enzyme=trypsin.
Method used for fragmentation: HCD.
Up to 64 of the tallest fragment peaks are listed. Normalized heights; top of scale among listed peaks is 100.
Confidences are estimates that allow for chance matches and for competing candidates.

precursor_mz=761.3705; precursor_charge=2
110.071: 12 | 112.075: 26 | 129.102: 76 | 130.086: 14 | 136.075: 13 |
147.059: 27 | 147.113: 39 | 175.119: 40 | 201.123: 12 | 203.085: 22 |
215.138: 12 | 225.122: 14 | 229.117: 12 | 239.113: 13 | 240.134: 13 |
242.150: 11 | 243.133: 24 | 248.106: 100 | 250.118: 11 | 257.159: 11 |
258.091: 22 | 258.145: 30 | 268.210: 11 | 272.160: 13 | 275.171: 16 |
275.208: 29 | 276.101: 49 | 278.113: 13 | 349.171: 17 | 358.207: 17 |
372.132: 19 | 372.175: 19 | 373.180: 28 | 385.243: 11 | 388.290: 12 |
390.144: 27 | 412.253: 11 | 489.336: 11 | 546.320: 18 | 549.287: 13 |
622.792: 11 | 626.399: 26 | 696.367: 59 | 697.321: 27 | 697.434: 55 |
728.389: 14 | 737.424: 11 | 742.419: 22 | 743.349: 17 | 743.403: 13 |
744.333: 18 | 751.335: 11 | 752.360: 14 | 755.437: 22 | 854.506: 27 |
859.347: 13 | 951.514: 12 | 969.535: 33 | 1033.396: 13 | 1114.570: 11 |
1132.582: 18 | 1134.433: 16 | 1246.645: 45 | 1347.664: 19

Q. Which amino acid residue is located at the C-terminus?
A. It is lysine (K).

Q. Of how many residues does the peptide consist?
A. The peptide is 12 residues long.

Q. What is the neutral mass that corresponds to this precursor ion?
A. 1520.726 Da = 2 × (m/z − 1.00728).

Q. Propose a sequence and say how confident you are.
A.
* [Carbamyl]-MTNYDVEHTIKK [0.99]

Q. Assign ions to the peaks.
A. 147.113 is y1 | 275.208 is y2 | 388.290 is y3 | 489.336 is y4 | 626.399 is y5 | 755.437 is y6 | 854.506 is y7 | 969.535 is y8 | 1132.582 is y9 | 1246.645 is y10 | 1347.664 is y11 | 276.101 is b2 | 390.144 is b3 | 1033.396 is b8 | 1134.433 is b9 | 129.102 is y1-H2O | 130.086 is y1-NH3 | 737.424 is y6-H2O | 951.514 is y8-H2O | 1114.570 is y9-H2O | 258.091 is b2-H2O | 372.132 is b3-H2O | 147.059 is a1 | 248.106 is a2 | 752.360 is precursor-H2O 2+ | 201.123 is int. VE-CO | 215.138 is int. TI | 229.117 is int. VE | 239.113 is int. HT | 250.118 is int. NY-CO | 278.113 is int. NY | 110.071 is H immonium | 136.075 is Y immonium

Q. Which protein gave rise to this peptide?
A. Annexin A6 (ANXA6, P08133), residues 569 to 580.